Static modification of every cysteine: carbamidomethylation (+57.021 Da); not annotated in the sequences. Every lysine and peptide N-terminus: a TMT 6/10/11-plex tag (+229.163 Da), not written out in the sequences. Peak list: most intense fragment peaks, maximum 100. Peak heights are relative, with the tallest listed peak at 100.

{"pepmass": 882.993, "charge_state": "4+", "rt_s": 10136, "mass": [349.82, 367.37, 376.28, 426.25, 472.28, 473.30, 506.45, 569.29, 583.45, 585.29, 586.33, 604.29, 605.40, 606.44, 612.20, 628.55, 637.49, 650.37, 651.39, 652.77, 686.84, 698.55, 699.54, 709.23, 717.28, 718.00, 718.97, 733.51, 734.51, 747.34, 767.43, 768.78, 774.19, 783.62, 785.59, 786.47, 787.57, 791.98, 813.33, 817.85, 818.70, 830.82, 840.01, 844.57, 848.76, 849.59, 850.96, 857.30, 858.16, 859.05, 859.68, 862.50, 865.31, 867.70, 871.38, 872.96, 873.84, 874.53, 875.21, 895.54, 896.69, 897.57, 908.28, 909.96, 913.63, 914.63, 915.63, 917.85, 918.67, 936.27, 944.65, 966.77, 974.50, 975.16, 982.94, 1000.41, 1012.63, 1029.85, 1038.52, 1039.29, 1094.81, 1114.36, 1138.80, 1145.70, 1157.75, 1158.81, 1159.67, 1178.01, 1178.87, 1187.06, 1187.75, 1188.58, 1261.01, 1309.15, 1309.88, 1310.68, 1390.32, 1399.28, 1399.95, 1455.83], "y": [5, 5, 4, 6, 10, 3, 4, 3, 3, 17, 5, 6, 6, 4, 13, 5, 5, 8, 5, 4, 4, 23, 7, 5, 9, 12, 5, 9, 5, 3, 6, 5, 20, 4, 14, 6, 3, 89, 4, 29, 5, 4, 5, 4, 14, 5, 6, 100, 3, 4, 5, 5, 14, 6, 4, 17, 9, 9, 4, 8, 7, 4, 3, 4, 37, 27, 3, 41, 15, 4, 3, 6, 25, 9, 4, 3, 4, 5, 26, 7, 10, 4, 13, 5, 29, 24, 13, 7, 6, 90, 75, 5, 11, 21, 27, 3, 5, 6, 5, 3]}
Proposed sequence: NQIISQPFPSLQLSISLCHSSNDKK
Confidence in the match: 99%
PTMs: only the fixed ones; Chemical formula: C147[13C]12H261N38[15N]3O46S; Matched intensity: 47%; Cleavages seen: 12 of 24; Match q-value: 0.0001; Source protein: Mediator of RNA polymerase II transcription subunit 17 (MED17, Q9NVC6); Location: 329-353; Neutral mass: 3527.943 Da; Order not fixed by the main ion series: N1-Q2, P7-F8, P9-S10, S14-S16, L17-D23
Peak labels: 376.28 (y(1)) | 733.51 (y(2)) | 774.19 (y(9)++) | 917.85 (y(12)++) | 612.20 (y(12)+++) | 974.50 (y(13)++) | 1038.52 (y(14)++) | 1094.81 (y(15)++) | 1187.06 (y(17)++) | 1309.15 (y(19)++) | 872.96 (y(19)+++) | 472.28 (b(2)) | 698.55 (b(4)) | 785.59 (b(5)) | 913.63 (b(6)) | 1157.75 (b(8)) | 791.98 (b(12)++) | 895.54 (b(6)-H2O) | 848.76 (b(13)++ or y(3)) | 473.30 (b(2) isotope) | 699.54 (b(4) isotope) | 734.51 (y(2) isotope) | 786.47 (b(5) isotope) | 914.63 (b(6) isotope) | 1158.81 (b(8) isotope)

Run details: The sample was obtained from Homo sapiens. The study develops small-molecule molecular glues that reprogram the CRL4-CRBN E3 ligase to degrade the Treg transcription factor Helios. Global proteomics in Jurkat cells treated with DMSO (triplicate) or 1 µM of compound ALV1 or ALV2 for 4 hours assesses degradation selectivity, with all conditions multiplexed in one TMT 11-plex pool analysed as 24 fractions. The sample: run type: fraction series; strain: Jurkat; material: cells; health: T-cell acute lymphoblastic leukemia cell line; time: 4 hours; tmt channels: vehicle (DMSO) x3, ALV1 1 µM, ALV2 1 µM; fraction: 11. The digest was prepared with trypsin. The spectra come from Orbitrap Fusion Lumos, and fragmentation was by CID. Fragment masses are of low resolution, good to about 0.5 m/z.